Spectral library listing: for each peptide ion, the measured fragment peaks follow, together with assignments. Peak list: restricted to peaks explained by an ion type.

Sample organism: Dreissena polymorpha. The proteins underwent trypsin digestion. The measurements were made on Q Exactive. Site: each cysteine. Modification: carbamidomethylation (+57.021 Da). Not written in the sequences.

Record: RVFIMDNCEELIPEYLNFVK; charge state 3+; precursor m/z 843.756
197.128 | 24 "y3²⁺"
199.107 | 82 "int PE-CO"
215.139 | 124 "int EL-CO"
219.148 | 29 "int VF-CO"
225.123 | 21 "int EL-H2O"
227.102 | 171 "int PE"
228.134 | 31 "int LN"
230.076 | 25 "int DN"
241.081 | 38 "int EE-H2O"
243.133 | 78 "int EL"
247.144 | 21 "int VF"
256.176 | 37 "b2"
259.093 | 61 "int EE"
262.118 | 48 "int NF"
290.080 | 35 "int CE"
375.202 | 32 "int LNF"
390.166 | 180 "int PEY"
391.195 | 35 "int YLN"
393.249 | 43 "y3"
403.247 | 76 "b3"
419.123 | 51 "int CEE"
488.332 | 42 "a4"
490.266 | 27 "y4-NH3"
503.250 | 78 "int IPEY"
505.272 | 167 "y8²⁺"
507.293 | 126 "y4"
516.329 | 211 "b4"
518.739 | 70 "b8²⁺"
583.260 | 29 "b9²⁺"
617.295 | 89 "int PEYLN"
620.382 | 76 "y5"
647.369 | 207 "b5"
647.784 | 25 "b10²⁺"
762.396 | 245 "b6"
764.363 | 168 "int PEYLNF"
783.440 | 185 "y6"
876.441 | 165 "b7"
912.488 | 83 "y7"
992.512 | 70 "y8-NH3"
1009.535 | 999 "y8"
1036.468 | 120 "b8"
1122.625 | 85 "y9"
1165.512 | 154 "b9"
1235.700 | 28 "y10"
1266.555 | 112 "a10"
1294.555 | 681 "b10"
1379.646 | 128 "a11"
1407.638 | 339 "b11"
1492.730 | 130 "a12"
1520.729 | 88 "b12"
Estimated confidence: high

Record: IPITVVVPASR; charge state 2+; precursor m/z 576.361
86.097 | 999 "L/I immonium"
112.087 | 20 "R-NH3 immonium"
129.113 | 20 "R immonium"
157.109 | 19 "y1-H2O"
175.119 | 234 "y1"
183.149 | 416 "a2"
211.144 | 372 "b2"
294.184 | 100 "int PIT-H2O"
312.192 | 95 "int PIT"
324.227 | 22 "b3"
407.264 | 32 "b4-H2O"
411.261 | 31 "int PITV"
413.215 | 60 "y4-NH3"
430.241 | 179 "y4"
519.823 | 26 "y10²⁺"
529.310 | 125 "y5"
628.379 | 317 "y6"
727.448 | 177 "y7"
828.493 | 531 "y8"
941.578 | 186 "y9"
1038.629 | 20 "y10"
Estimated confidence: high